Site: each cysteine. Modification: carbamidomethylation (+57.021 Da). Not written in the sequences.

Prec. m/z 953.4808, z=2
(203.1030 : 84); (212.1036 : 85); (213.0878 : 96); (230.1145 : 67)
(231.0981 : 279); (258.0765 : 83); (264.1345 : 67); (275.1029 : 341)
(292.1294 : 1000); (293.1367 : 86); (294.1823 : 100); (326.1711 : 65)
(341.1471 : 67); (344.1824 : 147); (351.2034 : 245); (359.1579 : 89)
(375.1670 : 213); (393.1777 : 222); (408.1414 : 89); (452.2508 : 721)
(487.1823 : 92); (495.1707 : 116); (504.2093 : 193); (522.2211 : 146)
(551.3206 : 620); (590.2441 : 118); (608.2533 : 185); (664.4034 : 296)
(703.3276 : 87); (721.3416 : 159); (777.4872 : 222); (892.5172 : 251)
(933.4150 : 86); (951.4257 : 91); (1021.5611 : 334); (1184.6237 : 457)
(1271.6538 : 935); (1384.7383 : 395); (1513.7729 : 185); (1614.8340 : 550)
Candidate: YQTELSYEDLIVTGFK
Match confidence: 99%
Lower-ranked matches: -
PTMs: none
Formula: C88H132N18O29
Calculated monoisotopic mass: 1904.9408 Da
Explained intensity: 90%
Protein match: Juvenile hormone-binding protein-like (LOC113509632, A0A6J1W7P3)
Residues: 72-87
Protein's organism: Galleria mellonella
Order not shown by the fragments: Y1-Q2, F15-K16
Interpreted peaks:
294.1823	y(2)
351.2034	y(3)
452.2508	y(4)
551.3206	y(5)
664.4034	y(6)
777.4872	y(7)
892.5172	y(8)
1021.5611	y(9)
1184.6237	y(10)
1271.6538	y(11)
1384.7383	y(12)
1513.7729	y(13)
1614.8340	y(14)
292.1294	b(2)
393.1777	b(3)
522.2211	b(4)
275.1029	b(2)-NH3
375.1670	b(3)-H2O
504.2093	b(4)-H2O
264.1345	a(2)
203.1030	internal TE-CO
212.1036	internal QT-H2O
213.0878	internal TE-H2O
230.1145	internal QT
231.0981	internal TE
326.1711	internal TEL-H2O
341.1471	internal QTE-H2O
344.1824	internal TEL
359.1579	internal QTE
408.1414	internal YED
495.1707	internal SYED

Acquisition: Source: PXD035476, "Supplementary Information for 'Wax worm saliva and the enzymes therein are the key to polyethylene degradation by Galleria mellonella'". The sample was prepared from Galleria mellonella. The study asks whether wax worm (Galleria mellonella larva) saliva and its enzymes oxidize and depolymerize polyethylene. Saliva proteins were profiled by shotgun proteomics, and fractions from size exclusion and ion exchange chromatography were analysed to narrow down candidate oxidases. Sample details: material: saliva; time: larva; medium: beeswax. Digestion was done with trypsin. Instrument for these spectra: Q Exactive HF.